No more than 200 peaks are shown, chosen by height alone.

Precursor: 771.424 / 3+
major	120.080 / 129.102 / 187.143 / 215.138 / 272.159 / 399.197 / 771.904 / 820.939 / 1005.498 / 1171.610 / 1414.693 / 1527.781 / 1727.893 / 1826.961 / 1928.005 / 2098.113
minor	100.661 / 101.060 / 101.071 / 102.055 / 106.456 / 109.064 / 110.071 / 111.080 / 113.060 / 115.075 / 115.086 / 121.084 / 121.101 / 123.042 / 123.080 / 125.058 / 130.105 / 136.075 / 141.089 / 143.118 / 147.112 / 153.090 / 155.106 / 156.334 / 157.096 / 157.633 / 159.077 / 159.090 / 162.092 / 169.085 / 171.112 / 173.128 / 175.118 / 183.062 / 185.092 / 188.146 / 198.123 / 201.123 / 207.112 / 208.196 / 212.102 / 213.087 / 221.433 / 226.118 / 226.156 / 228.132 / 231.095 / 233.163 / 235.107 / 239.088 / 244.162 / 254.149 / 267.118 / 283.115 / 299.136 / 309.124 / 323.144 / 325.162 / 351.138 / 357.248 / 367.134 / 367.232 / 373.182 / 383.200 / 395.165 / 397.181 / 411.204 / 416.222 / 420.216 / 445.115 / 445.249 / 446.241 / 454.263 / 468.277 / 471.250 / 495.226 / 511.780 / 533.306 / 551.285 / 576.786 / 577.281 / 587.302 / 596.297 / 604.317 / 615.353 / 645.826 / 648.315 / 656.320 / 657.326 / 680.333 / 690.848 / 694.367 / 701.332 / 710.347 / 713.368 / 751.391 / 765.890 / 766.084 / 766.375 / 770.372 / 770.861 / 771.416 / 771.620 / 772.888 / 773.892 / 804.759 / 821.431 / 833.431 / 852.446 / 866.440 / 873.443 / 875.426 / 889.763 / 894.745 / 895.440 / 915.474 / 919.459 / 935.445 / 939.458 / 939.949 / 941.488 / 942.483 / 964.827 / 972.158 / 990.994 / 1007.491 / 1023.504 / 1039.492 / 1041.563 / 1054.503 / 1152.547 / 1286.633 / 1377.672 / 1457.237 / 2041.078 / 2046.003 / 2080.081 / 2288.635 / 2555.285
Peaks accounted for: 2098.11 -> y20; 1928.01 -> y18; 1727.89 -> y16; 1826.96 -> y17; 187.14 -> a2; 1527.78 -> y14; 272.16 -> b3; 215.14 -> b2; 820.94 -> y15++; 1414.69 -> y13; 399.20 -> y4-NH3; 1171.61 -> y11; 143.12 -> internal LG-CO; 1286.63 -> y12; 2041.08 -> y19; 101.07 -> immonium Q; 171.11 -> internal LG; 771.42 -> precursor+++; 175.12 -> y1; 416.22 -> y4; 188.15 -> a2 isotope; 254.15 -> b3-H2O; 201.12 -> internal TV; 173.13 -> internal TV-CO; 102.06 -> immonium E; 468.28 -> b5-H2O; 367.23 -> b4-H2O; 244.16 -> a3
Assignment: TLGLTVSLIQDAGRTQIEPGSR
Posterior probability: 99%
Modifications: none
Chemical formula: C98H170N30O34
Matched intensity: 58%
Organism: Mus musculus
Neutral mass: 2311.250 Da
Residues whose order the peaks leave open: T1-L2, A12-E18, P19-S21

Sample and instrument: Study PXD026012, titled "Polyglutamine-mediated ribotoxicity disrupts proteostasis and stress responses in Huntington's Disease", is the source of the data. Species in the dataset: Homo sapiens and Mus musculus. Polysome or detergent-resistant aggregate proteins precipitated with methanol-chloroform, reduced, alkylated and trypsin digested in urea. Peptides were separated by nanoLC on a C18 EASY-Spray column and analysed by data-dependent MS/MS on a Q Exactive Plus or Orbitrap Elite. Experimental condition: method: HCD, Orbitrap MS/MS peak list (MaxQuant). Peptides were produced with trypsin as the protease. Where isotope peaks gave a fragment's charge, it was converted to its singly charged m/z.